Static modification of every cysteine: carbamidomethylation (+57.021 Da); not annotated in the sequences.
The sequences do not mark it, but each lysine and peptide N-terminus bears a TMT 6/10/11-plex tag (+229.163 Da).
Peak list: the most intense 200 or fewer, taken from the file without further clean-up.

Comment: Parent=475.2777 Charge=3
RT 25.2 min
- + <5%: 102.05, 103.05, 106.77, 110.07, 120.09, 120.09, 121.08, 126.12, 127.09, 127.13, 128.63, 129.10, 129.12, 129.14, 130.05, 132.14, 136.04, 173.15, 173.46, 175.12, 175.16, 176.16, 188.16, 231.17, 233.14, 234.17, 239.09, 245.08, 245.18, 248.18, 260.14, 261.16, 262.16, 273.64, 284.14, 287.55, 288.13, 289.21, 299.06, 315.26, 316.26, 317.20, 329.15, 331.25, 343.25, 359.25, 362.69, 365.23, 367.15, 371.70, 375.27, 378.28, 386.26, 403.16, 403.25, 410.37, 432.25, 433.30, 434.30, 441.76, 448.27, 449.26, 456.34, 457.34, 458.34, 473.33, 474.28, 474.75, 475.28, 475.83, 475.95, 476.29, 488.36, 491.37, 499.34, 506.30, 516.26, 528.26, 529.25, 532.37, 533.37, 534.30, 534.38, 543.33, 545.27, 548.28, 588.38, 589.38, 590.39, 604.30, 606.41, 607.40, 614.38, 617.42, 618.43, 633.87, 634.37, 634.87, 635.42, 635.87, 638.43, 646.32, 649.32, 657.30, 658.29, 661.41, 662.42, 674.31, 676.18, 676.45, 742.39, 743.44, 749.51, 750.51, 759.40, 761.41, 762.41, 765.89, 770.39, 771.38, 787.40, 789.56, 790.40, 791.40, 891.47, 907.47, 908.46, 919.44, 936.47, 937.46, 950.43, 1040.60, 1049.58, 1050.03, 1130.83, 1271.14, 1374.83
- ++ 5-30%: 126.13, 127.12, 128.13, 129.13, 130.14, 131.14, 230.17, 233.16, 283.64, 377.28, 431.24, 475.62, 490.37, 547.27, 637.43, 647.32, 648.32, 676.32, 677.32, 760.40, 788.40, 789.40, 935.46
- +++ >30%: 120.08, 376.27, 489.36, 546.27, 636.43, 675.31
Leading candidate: SNDEIFIK (99%)
Elemental formula: C59[13C]8H108N12[15N]2O19; Error: -0.8 ppm; Share of listed intensity explained: 87%; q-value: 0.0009; Order taken from the database: none
Fragment ions: 376.27: y1, 489.36: y2, 245.18: y2++, 636.43: y3, 749.51: y4, 317.20: b1, 431.24: b2, 546.27: b3, 675.31: b4, 788.40: b5, 935.46: b6, 359.25: y1-NH3, 528.26: b3-H2O, 529.25: b3-NH3, 657.30: b4-H2O, 658.29: b4-NH3, 770.39: b5-H2O, 771.38: b5-NH3, 289.21: a1, 403.25: a2, 647.32: a4, 760.40: a5, 907.47: a6, 475.28: precursor+++, 233.16: int. IF-CO, 245.08: int. DE, 261.16: int. IF, 102.05: immonium E, 120.08: immonium F, 230.17: whole tag, 126.12: tag reporter, 126.13: tag reporter, 127.12: tag reporter, 127.13: tag reporter, 128.13: tag reporter, 129.13: tag reporter, 129.14: tag reporter, 130.14: tag reporter, 131.14: tag reporter, 121.08: immonium F isotope, 132.14: tag reporter isotope, 231.17: whole tag isotope, 234.17: int. IF-CO isotope, 262.16: int. IF isotope, 377.28: y1 isotope, 378.28: y1 2nd isotope, 432.25: b2 isotope, 490.37: y2 isotope, 491.37: y2 2nd isotope, 547.27: b3 isotope, 548.28: b3 2nd isotope, 637.43: y3 isotope, 638.43: y3 2nd isotope, 648.32: a4 isotope, 649.32: a4 2nd isotope, 676.32: b4 isotope, 677.32: b4 2nd isotope, 750.51: y4 isotope, 761.41: a5 isotope, 762.41: a5 2nd isotope, 789.40: b5 isotope, 790.40: b5 2nd isotope, 791.40: b5 3rd isotope, 936.47: b6 isotope

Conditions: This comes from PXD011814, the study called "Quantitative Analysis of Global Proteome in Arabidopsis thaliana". The sample was taken from Arabidopsis thaliana. The peptides come from proteins digested with trypsin. Instrument used: Q Exactive. Fragmentation used: HCD.